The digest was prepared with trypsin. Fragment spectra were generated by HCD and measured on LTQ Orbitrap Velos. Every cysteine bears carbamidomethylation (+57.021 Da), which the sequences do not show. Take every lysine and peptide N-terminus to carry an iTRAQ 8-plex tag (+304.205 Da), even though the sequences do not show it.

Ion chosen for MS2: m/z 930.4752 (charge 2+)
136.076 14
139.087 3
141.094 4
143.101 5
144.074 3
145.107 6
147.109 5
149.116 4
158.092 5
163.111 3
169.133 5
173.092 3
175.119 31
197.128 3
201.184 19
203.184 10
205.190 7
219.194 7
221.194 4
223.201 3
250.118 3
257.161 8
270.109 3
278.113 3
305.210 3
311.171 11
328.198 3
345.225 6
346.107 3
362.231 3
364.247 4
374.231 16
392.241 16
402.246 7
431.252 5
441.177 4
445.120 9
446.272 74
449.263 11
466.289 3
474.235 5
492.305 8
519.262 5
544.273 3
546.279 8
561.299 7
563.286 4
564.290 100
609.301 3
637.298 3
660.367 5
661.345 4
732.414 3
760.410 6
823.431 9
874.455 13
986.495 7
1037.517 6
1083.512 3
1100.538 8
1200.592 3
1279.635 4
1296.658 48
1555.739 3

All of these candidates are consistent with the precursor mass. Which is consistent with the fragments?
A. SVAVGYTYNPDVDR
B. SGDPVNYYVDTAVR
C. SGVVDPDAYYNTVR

The peptide is SGDPVNYYVDTAVR (B).

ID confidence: almost certain
Fragment assignments: 136.076 (immonium Y), 158.092 (y1-NH3), 169.133 (internal-PV-CO), 173.092 (internal-TA), 175.119 (y1), 197.128 (internal-PV), 250.118 (internal-NY-CO), 257.161 (y2-NH3), 270.109 (internal-GDP), 278.113 (internal-NY), 305.210 (cleaved tag), 311.171 (internal-PVN), 328.198 (y3-NH3), 345.225 (y3), 364.247 (a1), 392.241 (b1), 431.252 (b2-H2O), 441.177 (internal-NYY), 446.272 (y4), 449.263 (b2), 474.235 (internal-PVNY), 544.273 (y5-NH3), 546.279 (b3-H2O), 561.299 (y5), 564.290 (b3), 637.298 (internal-PVNYY), 660.367 (y6), 661.345 (b4), 732.414 (a5), 760.410 (b5), 823.431 (y7), 874.455 (b6), 986.495 (y8), 1037.517 (b7), 1083.512 (y9-NH3), 1100.538 (y9), 1200.592 (b8), 1279.635 (y11-NH3), 1296.658 (y11)